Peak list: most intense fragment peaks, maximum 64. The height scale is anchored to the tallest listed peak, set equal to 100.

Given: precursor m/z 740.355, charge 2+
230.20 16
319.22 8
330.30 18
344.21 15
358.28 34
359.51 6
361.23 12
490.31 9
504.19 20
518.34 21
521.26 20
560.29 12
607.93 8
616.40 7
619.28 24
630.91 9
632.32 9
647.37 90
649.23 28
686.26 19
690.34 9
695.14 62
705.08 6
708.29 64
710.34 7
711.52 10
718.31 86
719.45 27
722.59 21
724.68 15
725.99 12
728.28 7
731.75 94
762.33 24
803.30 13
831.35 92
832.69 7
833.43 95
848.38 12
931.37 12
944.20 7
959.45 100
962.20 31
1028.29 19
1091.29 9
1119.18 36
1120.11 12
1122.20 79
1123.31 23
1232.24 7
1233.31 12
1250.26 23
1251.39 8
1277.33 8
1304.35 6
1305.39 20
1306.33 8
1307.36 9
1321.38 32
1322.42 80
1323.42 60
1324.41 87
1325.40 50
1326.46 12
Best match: [TMT6plex]-QC[Carbamidomethyl]EALQC[Carbamidomethyl]WR
How sure: 99%
Chemical formula: C59[13C]4H99N18[15N]O18S2; Calculated monoisotopic mass: 1478.6961 Da; Explained intensity: 55%; Precursor neutral mass: 1478.695 Da
Marked peaks: 330.30 (a1); 344.21 (y2-NH3); 358.28 (b1); 361.23 (y2); 490.31 (a2); 504.19 (y3-NH3); 518.34 (b2); 521.26 (y3); 619.28 (a3); 632.32 (y4-NH3); 647.37 (b3); 649.23 (y4); 690.34 (a4); 718.31 (b4); 719.45 (b4 isotope); 731.75 (precursor-H2O^2+); 762.33 (y5); 831.35 (b5); 833.43 (y6); 959.45 (b6); 962.20 (y7); 1122.20 (y8); 1123.31 (y8 isotope); 1305.39 (b8); 1306.33 (b8 isotope)

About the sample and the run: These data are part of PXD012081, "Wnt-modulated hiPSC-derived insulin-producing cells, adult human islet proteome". The sample material stems from Homo sapiens. The sample: run type: fraction series; material: hiPSC-derived pancreatic endocrine cells and adult pancreatic islets (mixed in TMT pool); extract: basic pH reversed-phase peptide fraction. Digestion enzyme: trypsin. Acquisition details: instrument Orbitrap Fusion, fragmentation CID. Fragment masses are of low resolution, good to about 0.5 m/z.